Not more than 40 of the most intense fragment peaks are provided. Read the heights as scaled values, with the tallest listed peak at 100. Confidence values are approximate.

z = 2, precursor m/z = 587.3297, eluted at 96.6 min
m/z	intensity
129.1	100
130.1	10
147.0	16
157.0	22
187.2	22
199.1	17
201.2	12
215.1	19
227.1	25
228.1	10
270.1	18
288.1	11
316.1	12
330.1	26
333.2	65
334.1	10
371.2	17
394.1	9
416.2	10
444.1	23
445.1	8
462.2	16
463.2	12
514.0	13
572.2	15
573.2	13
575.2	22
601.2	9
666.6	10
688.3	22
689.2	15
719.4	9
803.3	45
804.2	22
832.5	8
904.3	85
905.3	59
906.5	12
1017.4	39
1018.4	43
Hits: {"GVITDILEWK": 0.50, "GVITDIIEWK": 0.50}
Interpreted peaks, taking the likeliest candidate: {"147.0": "y1", "333.2": "y2", "462.2": "y3", "575.2": "y4", "688.3": "y5", "803.3": "y6", "904.3": "y7", "1017.4": "y8", "157.0": "b2", "270.1": "b3", "371.2": "b4", "316.1": "y2-NH3", "444.1": "y3-H2O", "129.1": "a2", "445.1": "y3-H2O isotope", "804.2": "y6 isotope", "905.3": "y7 isotope"}

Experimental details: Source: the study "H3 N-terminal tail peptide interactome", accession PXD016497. The specimen is from Xenopus laevis. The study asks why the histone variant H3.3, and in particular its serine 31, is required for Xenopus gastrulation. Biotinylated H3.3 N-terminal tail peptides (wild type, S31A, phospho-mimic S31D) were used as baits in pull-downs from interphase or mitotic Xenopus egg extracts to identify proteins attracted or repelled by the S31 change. Conditions of this sample: material: egg extract; extract: biotinylated H3.3 N-terminal tail peptide pull-down, streptavidin beads. Proteins were digested with trypsin. Which instrument and fragmentation? Orbitrap Fusion and HCD. Fragment masses are of low resolution, good to about 0.5 m/z.